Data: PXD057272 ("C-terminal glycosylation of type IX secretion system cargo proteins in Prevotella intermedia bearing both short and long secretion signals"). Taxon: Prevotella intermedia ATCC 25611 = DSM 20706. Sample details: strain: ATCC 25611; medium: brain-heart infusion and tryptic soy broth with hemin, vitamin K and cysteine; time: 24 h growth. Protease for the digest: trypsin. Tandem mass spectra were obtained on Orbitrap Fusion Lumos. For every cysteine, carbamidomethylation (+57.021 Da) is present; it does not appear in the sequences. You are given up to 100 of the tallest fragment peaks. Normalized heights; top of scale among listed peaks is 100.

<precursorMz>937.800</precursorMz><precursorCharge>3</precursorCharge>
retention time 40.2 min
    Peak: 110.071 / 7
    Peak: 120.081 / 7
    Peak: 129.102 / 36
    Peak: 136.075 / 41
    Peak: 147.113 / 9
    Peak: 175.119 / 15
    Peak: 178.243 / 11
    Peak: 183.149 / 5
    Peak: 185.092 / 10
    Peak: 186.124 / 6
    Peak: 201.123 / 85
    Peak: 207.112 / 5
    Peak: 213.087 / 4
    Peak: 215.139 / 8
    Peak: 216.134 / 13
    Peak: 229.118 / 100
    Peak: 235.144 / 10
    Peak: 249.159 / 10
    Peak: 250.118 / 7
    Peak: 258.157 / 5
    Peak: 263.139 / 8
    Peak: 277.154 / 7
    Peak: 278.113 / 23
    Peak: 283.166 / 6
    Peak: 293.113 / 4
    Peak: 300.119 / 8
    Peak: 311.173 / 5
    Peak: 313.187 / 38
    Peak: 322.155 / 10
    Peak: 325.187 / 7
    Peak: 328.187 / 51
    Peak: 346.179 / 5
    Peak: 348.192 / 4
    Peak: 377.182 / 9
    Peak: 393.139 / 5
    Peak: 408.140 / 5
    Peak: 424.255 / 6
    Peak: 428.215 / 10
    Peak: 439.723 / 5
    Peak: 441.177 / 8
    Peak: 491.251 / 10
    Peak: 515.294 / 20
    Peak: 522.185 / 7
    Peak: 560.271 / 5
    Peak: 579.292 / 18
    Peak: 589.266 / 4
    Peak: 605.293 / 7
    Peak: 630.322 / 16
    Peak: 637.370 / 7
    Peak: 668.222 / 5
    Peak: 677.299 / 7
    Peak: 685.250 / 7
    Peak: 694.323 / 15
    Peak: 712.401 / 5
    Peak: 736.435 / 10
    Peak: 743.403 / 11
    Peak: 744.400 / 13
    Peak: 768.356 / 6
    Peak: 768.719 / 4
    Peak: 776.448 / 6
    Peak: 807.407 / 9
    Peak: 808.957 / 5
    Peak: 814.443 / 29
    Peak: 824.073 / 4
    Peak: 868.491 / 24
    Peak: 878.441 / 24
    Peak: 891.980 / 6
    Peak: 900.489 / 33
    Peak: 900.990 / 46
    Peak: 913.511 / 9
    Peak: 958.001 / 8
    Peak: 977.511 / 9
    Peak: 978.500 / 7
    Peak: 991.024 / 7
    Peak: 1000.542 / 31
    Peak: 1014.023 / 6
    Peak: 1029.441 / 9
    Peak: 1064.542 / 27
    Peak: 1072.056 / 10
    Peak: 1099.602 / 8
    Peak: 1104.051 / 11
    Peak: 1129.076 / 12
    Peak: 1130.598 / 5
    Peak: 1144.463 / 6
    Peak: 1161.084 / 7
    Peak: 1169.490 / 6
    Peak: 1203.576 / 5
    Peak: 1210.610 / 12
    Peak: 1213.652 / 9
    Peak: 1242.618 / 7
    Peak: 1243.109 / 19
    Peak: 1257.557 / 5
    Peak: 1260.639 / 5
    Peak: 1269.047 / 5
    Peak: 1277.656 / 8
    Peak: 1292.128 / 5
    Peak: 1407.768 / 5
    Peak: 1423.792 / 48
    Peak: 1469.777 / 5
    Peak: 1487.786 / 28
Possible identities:
1) DIVYNYEDPSKPINVSVAIDKEM(+15.99)R: 0.99
Molecular formula: C123H195N31O42S | Calculated monoisotopic mass: 2810.3797 Da | Bond coverage: 17 of 23 | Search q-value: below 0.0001 | Stretches of unproven order: D1-I2, P9-K11, P12-I13, N14-V15, K21-E22
Peak annotations: 136.075 (imm Y) | 175.119 (y1) | 185.092 (internal-PS) | 201.123 (a2) | 213.087 (internal-DP) | 216.134 (internal-SK) | 229.118 (b2) | 235.144 (internal-VY-CO) | 250.118 (internal-YN-CO) | 258.157 (y2-CH4SO) | 263.139 (internal-VY) | 278.113 (internal-YN) | 293.113 (internal-YE) | 300.119 (internal-DPS) | 313.187 (internal-PSK) | 322.155 (y2) | 325.187 (internal-PIN) | 328.187 (b3) | 377.182 (internal-VYN) | 408.140 (internal-YED) | 424.255 (internal-PINV) | 428.215 (internal-DPSK) | 439.723 (y7^2+) | 441.177 (internal-YNY) | 491.251 (b4) | 515.294 (y4-CH4SO) | 522.185 (internal-NYED) | 579.292 (y4) | 605.293 (b5) | 630.322 (y11-H2O^2+) | 637.370 (internal-PSKPIN) | 677.299 (y5-NH3) | 694.323 (y5) | 712.401 (y13-CH4SO^2+) | 743.403 (y6-CH4SO) | 744.400 (y13^2+) | 768.356 (b6) | 807.407 (y6) | 814.443 (y7-CH4SO) | 868.491 (y16-CH4SO^2+) | 878.441 (y7) | 891.980 (y16-NH3^2+) | 900.489 (y16^2+) | 900.990 (y16^2+ M+1) | 913.511 (y8-CH4SO) | 958.001 (y17^2+) | 977.511 (y8) | 1000.542 (y9-CH4SO) | 1064.542 (y9) | 1072.056 (y19-CH4SO^2+) | 1104.051 (y19^2+) | 1129.076 (y20-CH4SO^2+) | 1161.084 (y20^2+) | 1210.610 (y21-CH4SO^2+) | 1213.652 (y11-CH4SO) | 1242.618 (y21^2+) | 1243.109 (y21^2+ M+1) | 1260.639 (y11-NH3) | 1277.656 (y11) | 1423.792 (y13-CH4SO) | 1469.777 (y13-H2O) | 1487.786 (y13)